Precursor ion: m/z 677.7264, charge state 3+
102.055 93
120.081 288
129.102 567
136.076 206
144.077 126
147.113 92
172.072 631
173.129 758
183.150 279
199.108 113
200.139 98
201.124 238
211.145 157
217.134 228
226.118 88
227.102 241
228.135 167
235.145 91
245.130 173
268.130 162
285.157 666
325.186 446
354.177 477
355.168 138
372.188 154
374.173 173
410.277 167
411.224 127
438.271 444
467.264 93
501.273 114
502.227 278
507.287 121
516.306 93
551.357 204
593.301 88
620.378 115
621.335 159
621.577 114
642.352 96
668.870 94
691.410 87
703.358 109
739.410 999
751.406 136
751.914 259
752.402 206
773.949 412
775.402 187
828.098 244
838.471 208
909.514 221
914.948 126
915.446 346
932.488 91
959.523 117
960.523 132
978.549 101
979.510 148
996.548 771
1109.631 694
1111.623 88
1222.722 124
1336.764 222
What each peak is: 739.41 [y7] | 996.55 [y10] | 1109.63 [y11] | 285.16 [b3] | 172.07 [b2] | 129.10 [y1-H2O] | 354.18 [b4-H2O] | 325.19 [internal-PIN] | 438.27 [internal-IPIN] | 773.95 [y15²⁺] | 183.15 [internal-IP-CO] | 201.12 [y4-NH3²⁺] | 1336.76 [y13] | 909.51 [y9] | 838.47 [y8] | 551.36 [internal-PINIL] | 228.14 [internal-IN] | 268.13 [b3-NH3] | 211.15 [internal-IP] | 372.19 [b4] | 979.51 [y10-NH3] | 144.08 [a2] | 1222.72 [y12] | 200.14 [internal-IN-CO] | 642.35 [y6] | 467.26 [b5-H2O] | 147.11 [y1] | 593.30 [internal-PHSSAI]
Peptide matches:
  NGISIPINILSAVPHSSAIK (prob. 99%)
Mods: none | Calculated monoisotopic mass: 2030.1524 Da | Intensity explained: 59% | Backbone bonds with an ion: 13 of 19 | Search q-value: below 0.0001 | Protein's organism: Cellulophaga lytica

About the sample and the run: Species listed for the study: Cellulophaga lytica and Pseudosulfitobacter pseudonitzschiae. Recorded for this sample: material: cells from agar colonies; medium: RMAR agar (1.2% agar). Cleavage enzyme: trypsin. Acquisition: HCD on Orbitrap Exploris 480.